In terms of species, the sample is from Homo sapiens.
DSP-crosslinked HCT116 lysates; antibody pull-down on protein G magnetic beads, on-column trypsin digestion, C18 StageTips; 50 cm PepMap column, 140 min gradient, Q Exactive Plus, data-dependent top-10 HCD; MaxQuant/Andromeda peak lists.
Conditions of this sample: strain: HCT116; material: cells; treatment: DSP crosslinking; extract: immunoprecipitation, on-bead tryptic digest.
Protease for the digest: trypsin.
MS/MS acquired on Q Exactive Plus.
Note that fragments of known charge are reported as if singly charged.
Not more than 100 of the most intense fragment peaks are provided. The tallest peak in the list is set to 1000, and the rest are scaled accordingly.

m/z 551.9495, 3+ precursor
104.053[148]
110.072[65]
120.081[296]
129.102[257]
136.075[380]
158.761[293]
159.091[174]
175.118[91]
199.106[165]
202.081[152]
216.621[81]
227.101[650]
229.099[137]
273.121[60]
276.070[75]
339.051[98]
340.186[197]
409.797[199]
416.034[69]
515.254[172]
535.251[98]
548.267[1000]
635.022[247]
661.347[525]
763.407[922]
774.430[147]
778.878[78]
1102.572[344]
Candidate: SNAEITYTLLGSGAEK
Certainty: 0.90
Formula: C71H116N18O27 | Monoisotopic mass: 1652.8257 Da | Mass error: +0.6 ppm | Bond coverage: 6 of 15 | Organism: Homo sapiens
Ion assignments: [(129.102, "y_1-H2O"), (136.075, "Imm-Y"), (202.081, "b_2"), (273.121, "b_3"), (515.254, "b_5"), (548.267, "y_6"), (661.347, "y_7"), (774.430, "y_8")]